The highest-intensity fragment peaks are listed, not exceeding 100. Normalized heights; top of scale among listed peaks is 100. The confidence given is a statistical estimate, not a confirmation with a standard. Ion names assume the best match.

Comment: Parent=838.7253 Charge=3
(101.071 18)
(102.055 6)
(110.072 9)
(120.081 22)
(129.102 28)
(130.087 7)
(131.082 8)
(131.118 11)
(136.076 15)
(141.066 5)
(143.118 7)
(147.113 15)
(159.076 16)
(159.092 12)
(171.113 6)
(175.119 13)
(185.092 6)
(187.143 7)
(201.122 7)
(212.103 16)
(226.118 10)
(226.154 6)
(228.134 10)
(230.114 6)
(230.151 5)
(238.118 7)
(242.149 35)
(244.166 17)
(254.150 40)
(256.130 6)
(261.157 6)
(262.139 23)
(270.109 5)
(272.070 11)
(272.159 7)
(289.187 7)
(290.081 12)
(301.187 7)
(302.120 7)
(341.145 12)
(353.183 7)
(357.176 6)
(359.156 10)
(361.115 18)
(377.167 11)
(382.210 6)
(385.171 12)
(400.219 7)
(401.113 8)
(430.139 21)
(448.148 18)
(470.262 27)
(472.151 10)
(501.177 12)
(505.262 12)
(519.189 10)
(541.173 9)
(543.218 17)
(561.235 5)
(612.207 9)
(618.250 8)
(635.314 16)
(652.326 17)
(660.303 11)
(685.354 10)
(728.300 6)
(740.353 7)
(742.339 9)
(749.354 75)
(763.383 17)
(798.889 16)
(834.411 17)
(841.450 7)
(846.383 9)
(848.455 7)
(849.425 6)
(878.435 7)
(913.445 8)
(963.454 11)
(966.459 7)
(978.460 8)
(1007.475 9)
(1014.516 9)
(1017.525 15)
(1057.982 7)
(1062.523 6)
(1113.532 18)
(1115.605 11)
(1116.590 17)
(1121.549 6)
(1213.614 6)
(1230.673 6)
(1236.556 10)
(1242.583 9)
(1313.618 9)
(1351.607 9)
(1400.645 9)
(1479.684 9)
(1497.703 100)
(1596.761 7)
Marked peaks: 1497.703 y12; 749.354 y12++; 254.150 b3-H2O; 242.149 int LQ; 129.102 y1-H2O; 262.139 y2; 120.081 imm. F; 448.148 int C[+57.0215]EAS; 1113.532 y8; 361.115 int C[+57.0215]EA; 101.071 imm. Q; 652.326 y5; 543.218 b5-NH3; 244.166 a3; 834.411 y14++; 212.103 int ASA-H2O; 798.889 y13++; 159.076 b2; 147.113 y1; 505.262 y4; 290.081 int C[+57.0215]E; 385.171 int PSAE; 159.092 imm. W; 377.167 y3; 272.070 int C[+57.0215]E-H2O; 660.303 int PSAEFQ; 359.156 y3-H2O; 1242.583 y9; 1400.645 y11; 1313.618 y10; 1479.684 y12-H2O; 913.445 y16++; 131.082 a2; 238.118 int PSA-H2O; 740.353 y12-H2O++; 1057.982 y18++; 130.087 y1-NH3; 966.459 y7; 400.219 b4; 1596.761 y13; 143.118 int AV-CO; 272.159 b3; 102.055 imm. E; 230.114 int ASA; 171.113 int AV; 185.092 int PS; 256.130 int PSA; 382.210 b4-H2O; 141.066 b2-H2O
Interpretation: GTLQC[+57.0215]EASAVPSAEFQWFKDDK, probability 99%
Modifications: carbamidomethylation on C5
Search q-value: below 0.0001
Protein match: Neurotrimin (Ntm, Q99PJ0)
Protein positions: 239-260
Precursor neutral mass: 2513.154 Da
Order taken from the database: G1-T2, C5-E6, A7-S8, Q16-W17

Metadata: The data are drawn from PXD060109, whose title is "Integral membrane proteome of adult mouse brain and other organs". Sample: Mus musculus. Experimental condition: genotype: wild type; material: forebrain; extract: integral membrane fraction (carbonate-extracted); time: adult. Proteins were cut into peptides with trypsin.